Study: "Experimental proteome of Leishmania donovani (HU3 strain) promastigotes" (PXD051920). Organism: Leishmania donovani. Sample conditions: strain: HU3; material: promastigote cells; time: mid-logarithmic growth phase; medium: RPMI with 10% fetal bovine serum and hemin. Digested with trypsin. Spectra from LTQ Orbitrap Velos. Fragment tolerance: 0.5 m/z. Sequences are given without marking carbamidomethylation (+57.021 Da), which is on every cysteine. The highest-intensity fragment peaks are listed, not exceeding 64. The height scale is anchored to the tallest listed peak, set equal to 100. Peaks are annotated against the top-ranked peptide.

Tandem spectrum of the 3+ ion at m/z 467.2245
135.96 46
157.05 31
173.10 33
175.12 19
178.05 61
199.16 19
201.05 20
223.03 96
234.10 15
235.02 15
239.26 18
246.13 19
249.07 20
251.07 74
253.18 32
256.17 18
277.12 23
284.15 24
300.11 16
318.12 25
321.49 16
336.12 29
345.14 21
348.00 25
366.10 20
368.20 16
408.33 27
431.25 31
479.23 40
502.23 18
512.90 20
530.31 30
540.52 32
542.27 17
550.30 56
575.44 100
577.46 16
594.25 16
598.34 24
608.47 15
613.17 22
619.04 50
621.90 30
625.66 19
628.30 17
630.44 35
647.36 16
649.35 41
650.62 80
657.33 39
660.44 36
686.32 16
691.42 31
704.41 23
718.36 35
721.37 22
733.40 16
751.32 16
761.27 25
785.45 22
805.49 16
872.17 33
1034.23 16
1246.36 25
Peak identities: 234.10 y2 +SK, 408.33 y4 +SS, 479.23 y5 +A, 550.30 y6 +A, 649.35 y7 +V, 575.44 y11^2, 619.04 y12^2 +S, 251.07 b2 +YS, 366.10 b3 +D, 751.32 b6 +FTH, 540.52 b10^2, 223.03 a2, 135.96 imm Y
Peptide matches:
#1 YSDFTHVAASSSK (very strong)
Modified residues: none
Formula: C61H90N16O22
Precursor error: +7.2 ppm
Backbone bonds with an ion: 9 of 12
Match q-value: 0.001
Observed mass: 1398.652 Da